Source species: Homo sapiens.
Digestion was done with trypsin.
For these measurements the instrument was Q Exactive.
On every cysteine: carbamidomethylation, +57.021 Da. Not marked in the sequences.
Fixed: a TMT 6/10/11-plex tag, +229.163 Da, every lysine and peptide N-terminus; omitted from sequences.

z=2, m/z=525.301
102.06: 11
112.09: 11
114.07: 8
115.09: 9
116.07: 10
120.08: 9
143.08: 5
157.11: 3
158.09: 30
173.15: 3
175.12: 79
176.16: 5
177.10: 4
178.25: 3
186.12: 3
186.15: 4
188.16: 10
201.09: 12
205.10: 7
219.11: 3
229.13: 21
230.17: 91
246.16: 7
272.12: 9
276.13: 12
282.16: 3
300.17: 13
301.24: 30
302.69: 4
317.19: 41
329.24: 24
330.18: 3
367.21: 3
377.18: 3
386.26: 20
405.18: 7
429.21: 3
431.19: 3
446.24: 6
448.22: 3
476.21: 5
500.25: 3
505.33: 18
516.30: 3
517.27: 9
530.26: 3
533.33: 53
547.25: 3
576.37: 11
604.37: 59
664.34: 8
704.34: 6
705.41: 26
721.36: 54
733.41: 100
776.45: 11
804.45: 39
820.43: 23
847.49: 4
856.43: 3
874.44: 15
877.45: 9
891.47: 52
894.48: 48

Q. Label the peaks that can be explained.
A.
  175.12 y1
  246.16 y2
  317.19 y3
  446.24 y4
  517.27 y5
  664.34 y6
  721.36 y7
  329.24 b1
  386.26 b2
  533.33 b3
  604.37 b4
  733.41 b5
  804.45 b6
  157.11 y1-H2O
  158.09 y1-NH3
  229.13 y2-NH3
  300.17 y3-NH3
  429.21 y4-NH3
  500.25 y5-NH3
  704.34 y7-NH3
  301.24 a1
  505.33 a3
  576.37 a4
  705.41 a5
  776.45 a6
  516.30 precursor-H2O^2
  115.09 internal AA-CO
  143.08 internal AA
  177.10 internal GF-CO
  201.09 internal AE
  205.10 internal GF
  219.11 internal FA
  272.12 internal AEA
  276.13 internal GFA
  405.18 internal GFAE
  102.06 imm E
  112.09 imm R-NH3
  120.08 imm F
  230.17 whole tag

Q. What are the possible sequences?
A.
- VGFAEAAR: 99%

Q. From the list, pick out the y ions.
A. y1, y2, y3, y4, y5, y6 and y7.

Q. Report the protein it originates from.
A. Cathepsin D (CTSD, P07339), residues 404 to 411.

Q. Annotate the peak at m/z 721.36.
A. mz=721.36; ion=y7; description=the last 7 residues (GFAEAAR), charge 1+